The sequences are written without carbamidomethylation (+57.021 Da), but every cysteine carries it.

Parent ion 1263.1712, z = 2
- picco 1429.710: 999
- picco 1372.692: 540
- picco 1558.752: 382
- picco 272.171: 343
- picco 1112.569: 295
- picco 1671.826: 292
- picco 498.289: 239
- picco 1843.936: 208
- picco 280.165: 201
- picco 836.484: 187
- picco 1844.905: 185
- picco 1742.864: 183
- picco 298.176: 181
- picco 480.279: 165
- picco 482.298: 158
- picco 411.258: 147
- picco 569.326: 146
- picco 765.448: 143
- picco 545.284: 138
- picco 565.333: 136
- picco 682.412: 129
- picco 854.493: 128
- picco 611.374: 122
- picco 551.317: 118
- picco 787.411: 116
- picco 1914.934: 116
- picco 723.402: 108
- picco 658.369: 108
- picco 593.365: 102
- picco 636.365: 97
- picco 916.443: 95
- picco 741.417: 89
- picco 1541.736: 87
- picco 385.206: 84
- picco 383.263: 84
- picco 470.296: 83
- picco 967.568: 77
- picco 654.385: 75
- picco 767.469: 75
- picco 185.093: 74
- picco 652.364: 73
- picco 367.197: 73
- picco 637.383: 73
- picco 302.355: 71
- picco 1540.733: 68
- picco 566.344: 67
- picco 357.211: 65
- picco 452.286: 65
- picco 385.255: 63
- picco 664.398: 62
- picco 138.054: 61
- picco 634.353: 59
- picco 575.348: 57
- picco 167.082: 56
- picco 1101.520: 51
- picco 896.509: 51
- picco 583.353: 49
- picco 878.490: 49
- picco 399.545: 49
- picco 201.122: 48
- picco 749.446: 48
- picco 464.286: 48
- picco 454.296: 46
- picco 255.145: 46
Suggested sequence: LSPSLLATALEGPYPVEEICLPR
Confidence in the match: 99%
Other possibilities: none
Mods: only the fixed ones
Theoretical neutral mass: 2524.3247 Da
Precursor error: +1.2 ppm
Matched intensity: 76%
Bonds covered: 18 of 22
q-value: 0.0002
Precursor neutral mass: 2524.328 Da
Residues whose order the peaks leave open: L1-S2, P13-Y14, P15-V16, P22-R23
Labelled peaks:
- picco 1429.710: 999 [y12]
- picco 1372.692: 540 [y11]
- picco 1558.752: 382 [y13]
- picco 272.171: 343 [y2]
- picco 1112.569: 295 [y9]
- picco 1671.826: 292 [y14]
- picco 498.289: 239 [b5]
- picco 1843.936: 208 [y16]
- picco 280.165: 201 [b3-H2O]
- picco 836.484: 187 [b9-H2O]
- picco 1844.905: 185 [unknown]
- picco 1742.864: 183 [y15]
- picco 298.176: 181 [b3]
- picco 480.279: 165 [b5-H2O]
- picco 482.298: 158 [internal-PSLLA]
- picco 411.258: 147 [internal-PSLL]
- picco 569.326: 146 [unknown]
- picco 765.448: 143 [b8-H2O]
- picco 545.284: 138 [y4]
- picco 565.333: 136 [unknown]
- picco 682.412: 129 [b7]
- picco 854.493: 128 [b9]
- picco 611.374: 122 [b6]
- picco 551.317: 118 [unknown]
- picco 787.411: 116 [y6]
- picco 1914.934: 116 [y17]
- picco 723.402: 108 [unknown]
- picco 658.369: 108 [y5]
- picco 593.365: 102 [b6-H2O]
- picco 636.365: 97 [unknown]
- picco 916.443: 95 [y7]
- picco 741.417: 89 [unknown]
- picco 1541.736: 87 [y13-NH3]
- picco 385.206: 84 [b4]
- picco 383.263: 84 [unknown]
- picco 470.296: 83 [a5]
- picco 967.568: 77 [b10]
- picco 654.385: 75 [unknown]
- picco 767.469: 75 [unknown]
- picco 185.093: 74 [internal-SP]
- picco 652.364: 73 [unknown]
- picco 367.197: 73 [b4-H2O]
- picco 637.383: 73 [unknown]
- picco 302.355: 71 [unknown]
- picco 1540.733: 68 [y13-H2O]
- picco 566.344: 67 [unknown]
- picco 357.211: 65 [a4]
- picco 452.286: 65 [unknown]
- picco 385.255: 63 [y3]
- picco 664.398: 62 [b7-H2O]
- picco 138.054: 61 [unknown]
- picco 634.353: 59 [unknown]
- picco 575.348: 57 [unknown]
- picco 167.082: 56 [internal-SP-H2O]
- picco 1101.520: 51 [unknown]
- picco 896.509: 51 [unknown]
- picco 583.353: 49 [unknown]
- picco 878.490: 49 [unknown]
- picco 399.545: 49 [unknown]
- picco 201.122: 48 [b2]
- picco 749.446: 48 [unknown]
- picco 464.286: 48 [unknown]
- picco 454.296: 46 [unknown]
- picco 255.145: 46 [y2-NH3]

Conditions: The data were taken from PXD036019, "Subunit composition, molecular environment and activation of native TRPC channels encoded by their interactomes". Organisms in this study: Mus musculus and Rattus norvegicus. Experimental condition: material: brain plasma membrane-enriched fraction; genotype: TRPC1 knockout; treatment: affinity purification with anti-TRPC1 antibodies (1A+1B); extract: solubilised in ComplexioLyte CL-91. The protease used was trypsin.